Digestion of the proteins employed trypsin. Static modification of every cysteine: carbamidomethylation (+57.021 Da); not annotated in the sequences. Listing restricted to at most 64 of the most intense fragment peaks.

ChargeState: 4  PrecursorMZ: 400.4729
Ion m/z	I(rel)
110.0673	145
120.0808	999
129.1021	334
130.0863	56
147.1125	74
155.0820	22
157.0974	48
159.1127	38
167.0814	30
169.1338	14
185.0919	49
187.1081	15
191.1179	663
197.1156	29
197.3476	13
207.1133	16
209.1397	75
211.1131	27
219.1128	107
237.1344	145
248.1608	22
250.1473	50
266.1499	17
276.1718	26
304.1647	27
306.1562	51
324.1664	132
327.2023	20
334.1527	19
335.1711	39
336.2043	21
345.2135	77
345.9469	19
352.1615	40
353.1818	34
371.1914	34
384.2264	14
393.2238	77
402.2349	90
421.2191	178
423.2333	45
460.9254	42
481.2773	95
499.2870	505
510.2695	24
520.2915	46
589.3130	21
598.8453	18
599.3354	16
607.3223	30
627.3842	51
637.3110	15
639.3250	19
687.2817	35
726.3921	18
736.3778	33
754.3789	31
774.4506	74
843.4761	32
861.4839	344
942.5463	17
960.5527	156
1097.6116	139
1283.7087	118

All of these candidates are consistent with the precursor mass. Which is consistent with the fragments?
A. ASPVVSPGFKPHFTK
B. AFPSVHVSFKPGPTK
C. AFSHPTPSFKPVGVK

The answer is B, AFPSVHVSFKPGPTK. b and y ion matches: 2 for A, 16 for B and 3 for C.

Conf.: 0.99
Ion assignments: 147.11 -> y1+ | 248.16 -> y2+ | 345.21 -> y3+ | 402.23 -> y4+ | 499.29 -> y5+ | 250.15 -> y5++ | 627.38 -> y6+ | 774.45 -> y7+ | 861.48 -> y8+ | 960.55 -> y9+ | 1097.61 -> y10+ | 598.85 -> y11++ | 1283.71 -> y12+ | 460.93 -> y13+++ | 345.95 -> y13++++ | 219.11 -> b2+ | 639.33 -> b6+ | 129.10 -> y1-H2O+ | 130.09 -> y1-NH3+ | 327.20 -> y3-H2O+ | 384.23 -> y4-H2O+ | 481.28 -> y5-H2O+ | 843.48 -> y8-H2O+ | 942.55 -> y9-H2O+ | 191.12 -> a2+ | 155.08 -> int(PG) | 157.10 -> int(PS-CO) | 159.11 -> int(SV-CO) | 167.08 -> int(PS-H2O) | 185.09 -> int(PS) | 187.11 -> int(SV) | 209.14 -> int(VH-CO) | 237.13 -> int(VH) | 276.17 -> int(FK) | 306.16 -> int(SVH-H2O) | 324.17 -> int(SVH) | 336.20 -> int(VHV) | 353.18 -> int(PGPT) | 421.22 -> int(PSVH) | 423.23 -> int(SVHV) | 520.29 -> int(PSVHV) | 607.32 -> int(PSVHVS) | 120.08 -> imm(F)